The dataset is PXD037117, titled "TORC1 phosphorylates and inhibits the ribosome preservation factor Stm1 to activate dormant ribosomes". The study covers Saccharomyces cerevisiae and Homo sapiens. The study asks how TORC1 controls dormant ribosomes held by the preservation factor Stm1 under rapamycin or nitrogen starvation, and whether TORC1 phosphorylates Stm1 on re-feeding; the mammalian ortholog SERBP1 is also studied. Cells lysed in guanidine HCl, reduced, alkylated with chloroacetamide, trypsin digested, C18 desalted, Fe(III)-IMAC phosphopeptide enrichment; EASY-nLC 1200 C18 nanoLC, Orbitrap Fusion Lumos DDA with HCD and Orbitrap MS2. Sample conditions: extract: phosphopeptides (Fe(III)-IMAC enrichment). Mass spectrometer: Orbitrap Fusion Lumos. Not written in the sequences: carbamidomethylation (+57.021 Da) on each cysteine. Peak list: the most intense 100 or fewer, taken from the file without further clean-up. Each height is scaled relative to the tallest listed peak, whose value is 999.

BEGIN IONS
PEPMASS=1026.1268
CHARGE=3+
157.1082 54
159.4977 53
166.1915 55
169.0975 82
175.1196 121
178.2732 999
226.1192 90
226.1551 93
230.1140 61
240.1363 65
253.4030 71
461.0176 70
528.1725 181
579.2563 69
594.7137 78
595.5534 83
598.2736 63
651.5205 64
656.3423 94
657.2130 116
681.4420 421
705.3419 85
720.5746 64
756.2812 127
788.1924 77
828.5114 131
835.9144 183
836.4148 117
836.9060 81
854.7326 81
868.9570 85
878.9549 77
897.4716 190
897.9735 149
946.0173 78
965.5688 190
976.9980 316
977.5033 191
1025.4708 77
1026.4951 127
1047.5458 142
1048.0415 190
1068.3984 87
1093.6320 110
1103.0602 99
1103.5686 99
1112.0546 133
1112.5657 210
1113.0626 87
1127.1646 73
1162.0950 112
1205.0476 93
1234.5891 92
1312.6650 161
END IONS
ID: no reliable match
Measured neutral mass: 3075.359 Da